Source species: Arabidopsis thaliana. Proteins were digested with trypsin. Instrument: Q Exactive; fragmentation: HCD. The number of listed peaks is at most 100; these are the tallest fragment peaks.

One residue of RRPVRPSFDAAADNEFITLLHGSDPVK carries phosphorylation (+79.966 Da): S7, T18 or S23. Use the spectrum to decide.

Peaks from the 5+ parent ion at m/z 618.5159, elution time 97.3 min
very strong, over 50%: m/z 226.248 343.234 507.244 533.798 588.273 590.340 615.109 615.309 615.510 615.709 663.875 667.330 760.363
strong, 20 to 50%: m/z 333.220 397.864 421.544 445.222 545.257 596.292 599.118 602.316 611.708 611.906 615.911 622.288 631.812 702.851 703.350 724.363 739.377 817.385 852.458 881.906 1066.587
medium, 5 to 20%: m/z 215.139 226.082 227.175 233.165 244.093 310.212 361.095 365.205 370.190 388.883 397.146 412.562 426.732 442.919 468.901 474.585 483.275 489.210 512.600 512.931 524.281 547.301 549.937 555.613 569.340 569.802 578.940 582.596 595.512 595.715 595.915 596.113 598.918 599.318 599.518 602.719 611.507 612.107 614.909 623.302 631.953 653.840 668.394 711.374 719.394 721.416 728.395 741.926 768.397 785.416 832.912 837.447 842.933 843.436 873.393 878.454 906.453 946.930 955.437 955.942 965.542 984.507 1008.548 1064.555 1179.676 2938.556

Ion(s) b15 3+ at 588.273, y11 2+ at 590.340 and y12 2+ at 663.875: match for S7, no match for T18. Compatible with b15 3+ at 588.273, y11 2+ at 590.340 and y12 2+ at 663.875: S7. Not compatible: S23. Position of the modification: S7. Written out: RRPVRPS[+79.9663]FDAAADNEFITLLHGSDPVK.

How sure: 0.99
Fragment assignments: 215.139 is int. IT | 226.082 is int. NE-H2O | 227.175 is int. LL | 244.093 is int. NE | 333.220 is b5 2+ | 343.234 is y3 | 370.190 is y7 2+ | 397.146 is int. HGSD | 397.864 is b9 3+ | 421.544 is b10 3+ | 426.732 is y8 2+ | 442.919 is y12 3+ | 445.222 is b11 3+ | 468.901 is b12 3+ | 483.275 is y9 2+ | 507.244 is b13 3+ | 533.798 is y10 2+ | 545.257 is b14 3+ | 547.301 is b9-H3PO4 2+ | 588.273 is b15 3+ | 590.340 is y11 2+ | 596.292 is b9 2+ | 598.918 is precursor-H3PO4 5+ | 599.118 is precursor-H3PO4 5+ 13C | 599.318 is precursor-H3PO4 5+ 13C2 | 599.518 is precursor-H3PO4 5+ 13C3 | 602.316 is y6 | 614.909 is precursor-H2O 5+ | 615.109 is precursor-NH3 5+ | 615.309 is precursor-NH3 5+ 13C | 615.510 is precursor-NH3 5+ 13C2 | 615.709 is precursor-NH3 5+ 13C3 | 623.302 is b10-NH3 2+ | 631.812 is b10 2+ | 663.875 is y12 2+ | 667.330 is b11 2+ | 702.851 is b12 2+ | 703.350 is b12 2+ 13C | 711.374 is b13-H3PO4 2+ | 719.394 is y13-H2O 2+ | 728.395 is y13 2+ | 739.377 is y7 | 760.363 is b13 2+ | 768.397 is b14-H3PO4 2+ | 785.416 is y14 2+ | 817.385 is b14 2+ | 832.912 is b15-H3PO4 2+ | 842.933 is y15 2+ | 843.436 is y15 2+ 13C | 852.458 is y8 | 873.393 is b15-NH3 2+ | 878.454 is y16 2+ | 881.906 is b15 2+ | 906.453 is b16-H3PO4 2+ | 946.930 is b16-NH3 2+ | 955.437 is b16 2+ | 955.942 is b16 2+ 13C | 965.542 is y9 | 1066.587 is y10 | 1179.676 is y11